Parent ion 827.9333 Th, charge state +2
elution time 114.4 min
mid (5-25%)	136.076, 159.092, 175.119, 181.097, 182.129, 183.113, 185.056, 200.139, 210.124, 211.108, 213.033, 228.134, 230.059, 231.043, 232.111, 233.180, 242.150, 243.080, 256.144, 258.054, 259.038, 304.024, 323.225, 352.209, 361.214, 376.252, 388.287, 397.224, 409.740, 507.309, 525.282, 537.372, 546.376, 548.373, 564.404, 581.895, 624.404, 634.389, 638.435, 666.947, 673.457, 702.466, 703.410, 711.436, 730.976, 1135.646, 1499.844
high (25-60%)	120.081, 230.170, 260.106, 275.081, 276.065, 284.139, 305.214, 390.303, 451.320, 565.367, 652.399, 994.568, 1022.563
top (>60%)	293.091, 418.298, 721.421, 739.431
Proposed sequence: (+304.21)-LFSSPWLQVC(+57.02)N (0.99)
Molecular formula: C70[13C]7H116N16[15N]2O20S | Cleavages seen: 7 of 10 | Precursor neutral mass: 1653.852 Da | Order not shown by the fragments: P5-W6, Q8-V9, C10-N11
Assigned peaks: 293.091 is y2 | 418.298 is b1 | 565.367 is b2 | 652.399 is b3 | 739.431 is b4 | 1022.563 is b6 | 1135.646 is b7 | 275.081 is y2-H2O | 276.065 is y2-NH3 | 634.389 is b3-H2O | 721.421 is b4-H2O | 390.303 is a1 | 537.372 is a2 | 624.404 is a3 | 711.436 is a4 | 994.568 is a6 | 200.139 is internal-QV-CO | 228.134 is internal-QV | 232.111 is internal-VC(+57.02)-CO | 242.150 is internal-LQ | 256.144 is internal-PW-CO | 260.106 is internal-VC(+57.02) | 284.139 is internal-PW | 397.224 is internal-PWL | 525.282 is internal-PWLQ | 120.081 is immonium F | 159.092 is immonium W | 305.214 is intact tag

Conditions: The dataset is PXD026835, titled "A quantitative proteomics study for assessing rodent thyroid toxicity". Sample source (organism): Rattus norvegicus. Cleaved with trypsin. Instrument: Q Exactive HF, HCD.